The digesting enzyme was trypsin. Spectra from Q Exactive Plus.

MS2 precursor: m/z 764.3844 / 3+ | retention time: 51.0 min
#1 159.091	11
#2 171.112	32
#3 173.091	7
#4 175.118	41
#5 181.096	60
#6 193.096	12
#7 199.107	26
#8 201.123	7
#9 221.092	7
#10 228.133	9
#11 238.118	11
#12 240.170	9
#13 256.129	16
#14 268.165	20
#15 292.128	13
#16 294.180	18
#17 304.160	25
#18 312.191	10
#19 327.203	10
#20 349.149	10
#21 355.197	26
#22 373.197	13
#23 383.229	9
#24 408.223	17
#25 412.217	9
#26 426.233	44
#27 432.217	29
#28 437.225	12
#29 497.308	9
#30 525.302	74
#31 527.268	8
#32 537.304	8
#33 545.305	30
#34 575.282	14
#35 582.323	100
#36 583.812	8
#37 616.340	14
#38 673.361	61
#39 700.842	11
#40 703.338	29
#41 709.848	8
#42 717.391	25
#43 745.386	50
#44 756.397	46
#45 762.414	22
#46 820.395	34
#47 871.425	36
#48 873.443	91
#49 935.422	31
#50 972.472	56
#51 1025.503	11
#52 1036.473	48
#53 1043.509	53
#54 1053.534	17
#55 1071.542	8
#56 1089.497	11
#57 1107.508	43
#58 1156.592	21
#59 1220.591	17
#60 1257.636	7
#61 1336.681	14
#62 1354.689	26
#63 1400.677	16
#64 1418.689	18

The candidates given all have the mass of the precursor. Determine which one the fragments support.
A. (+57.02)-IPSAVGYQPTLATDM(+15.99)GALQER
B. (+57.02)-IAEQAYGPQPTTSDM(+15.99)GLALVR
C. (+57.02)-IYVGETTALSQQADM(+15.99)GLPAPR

Selected: A, (+57.02)-IPSAVGYQPTLATDM(+15.99)GALQER. Matched b and y fragment ions: 22 for A, 3 for B and 3 for C.

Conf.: 0.90
Fragment matches:
175.118,y1
304.160,y2
432.217,y3
545.305,y4
616.340,y5
673.361,y6
820.395,y7
935.422,y8
1036.473,y9
1107.508,y10
1220.591,y11
1418.689,y13
709.848,y13 2+
171.112,b1
268.165,b2
355.197,b3
426.233,b4
525.302,b5
582.323,b6
745.386,b7
873.443,b8
1071.542,b10
756.397,y7-CH4SO
871.425,y8-CH4SO
972.472,y9-CH4SO
1043.509,y10-CH4SO
1089.497,y10-H2O
1156.592,y11-CH4SO
1257.636,y12-CH4SO
1354.689,y13-CH4SO
1400.677,y13-H2O
700.842,y13-H2O 2+
408.223,b4-H2O
1053.534,b10-H2O
240.170,a2
327.203,a3
497.308,a5
717.391,a7
173.091,int AT
181.096,int PT-H2O
193.096,int GY-CO
199.107,int PT
221.092,int GY
228.133,int AVG
238.118,int PSA-H2O
256.129,int PSA
292.128,int YQ
294.180,int PTL-H2O
312.191,int PTL
349.149,int GYQ
383.229,int PTLA
412.217,int PSAVG
575.282,int PSAVGY